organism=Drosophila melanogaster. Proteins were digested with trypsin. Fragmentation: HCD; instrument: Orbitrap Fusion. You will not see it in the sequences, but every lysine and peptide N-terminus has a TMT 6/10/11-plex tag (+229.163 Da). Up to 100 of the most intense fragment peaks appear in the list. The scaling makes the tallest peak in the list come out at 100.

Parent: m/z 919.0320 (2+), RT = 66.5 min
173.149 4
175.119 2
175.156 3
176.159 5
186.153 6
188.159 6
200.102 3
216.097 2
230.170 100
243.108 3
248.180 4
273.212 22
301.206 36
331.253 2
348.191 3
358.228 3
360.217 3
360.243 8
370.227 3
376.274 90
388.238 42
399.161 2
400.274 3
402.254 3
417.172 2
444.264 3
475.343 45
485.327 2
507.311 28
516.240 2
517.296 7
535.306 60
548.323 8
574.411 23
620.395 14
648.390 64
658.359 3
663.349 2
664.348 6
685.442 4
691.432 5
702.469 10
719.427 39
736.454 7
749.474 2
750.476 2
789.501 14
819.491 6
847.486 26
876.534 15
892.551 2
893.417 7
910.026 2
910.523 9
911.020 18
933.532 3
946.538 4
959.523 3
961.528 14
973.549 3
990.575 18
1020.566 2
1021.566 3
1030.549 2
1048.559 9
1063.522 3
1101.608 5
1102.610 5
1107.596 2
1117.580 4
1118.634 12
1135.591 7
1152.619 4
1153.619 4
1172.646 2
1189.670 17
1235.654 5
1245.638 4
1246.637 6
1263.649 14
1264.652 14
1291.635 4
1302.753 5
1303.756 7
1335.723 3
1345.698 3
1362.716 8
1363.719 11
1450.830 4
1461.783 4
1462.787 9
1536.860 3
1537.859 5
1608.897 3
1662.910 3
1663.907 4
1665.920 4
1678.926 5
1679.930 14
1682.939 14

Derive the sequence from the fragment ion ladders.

Since the precursor at m/z 919.0320 has charge 2+, its neutral mass is 1836.049 Da.

We read the y series from the C-terminus, starting from water plus a proton (19.018):
y1 376.274: +357.256 = K(+229.16)
y2 475.343: +99.069 = V
y3 574.411: +99.068 = V
y4 702.469: +128.058 = Q
y5 789.501: +87.032 = S
y6 876.534: +87.033 = S
y7 990.575: +114.041 = N
y8 1118.634: +128.059 = Q
y9 1189.670: +71.036 = A
y10 1302.753: +113.083 = L/I
y12 1536.860: +234.107 = a gap consistent with A + Y, or F + S, or H + P
The last y ion falls 300.20 short of MH+, which corresponds to A with the terminal +229.16

b fragments, read from the N-terminus, starting with one proton (1.007):
b1 301.206: +300.199 = A with the terminal +229.16
b2 388.238: +87.032 = S
b3 535.306: +147.068 = F
b4 648.390: +113.084 = L/I
b5 719.427: +71.037 = A
b6 847.486: +128.059 = Q
b7 961.528: +114.042 = N
b8 1048.559: +87.031 = S
b9 1135.591: +87.032 = S
b10 1263.649: +128.058 = Q
b11 1362.716: +99.067 = V
b12 1461.783: +99.067 = V
Mass difference, last b ion to MH+ minus H2O: 357.26 = K(+229.16)

Assigned peptide ASFLAQNSSQVVK, theoretical mass 1836.051 Da. Note that the steps do not separate L from I.

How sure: firm
Ion assignments:
- y1, 376.27
- y2, 475.34
- y3, 574.41
- y4, 702.47
- y5, 789.50
- y6, 876.53
- y7, 990.58
- y8, 1118.63
- y9, 1189.67
- y10, 1302.75
- y12, 1536.86
- b1, 301.21
- b2, 388.24
- b3, 535.31
- b4, 648.39
- b5, 719.43
- b6, 847.49
- b7, 961.53
- b8, 1048.56
- b9, 1135.59
- b10, 1263.65
- b11, 1362.72
- b12, 1461.78
- y4-NH3, 685.44
- y7-NH3, 973.55
- y8-NH3, 1101.61
- y9-NH3, 1172.65
- b2-H2O, 370.23
- b3-H2O, 517.30
- b8-H2O, 1030.55
- b9-H2O, 1117.58
- b10-H2O, 1245.64
- b11-NH3, 1345.70
- a1, 273.21
- a2, 360.24
- a3, 507.31
- a4, 620.40
- a5, 691.43
- a6, 819.49
- a7, 933.53
- a8, 1020.57
- a9, 1107.60
- a10, 1235.65
- prec-H2O++, 910.03
- prec-NH3++, 910.52
- internal AQ, 200.10
- internal SQ, 216.10
- internal QN, 243.11
- internal SFL, 348.19
- internal QNSS, 417.17
- intact tag, 230.17
- prec-NH3++ 13C, 911.02
- a8 13C, 1021.57
- y8-NH3 13C, 1102.61
- b10-H2O 13C, 1246.64
- b10 13C, 1264.65
- y10 13C, 1303.76
- b11 13C, 1363.72
- y12 13C, 1537.86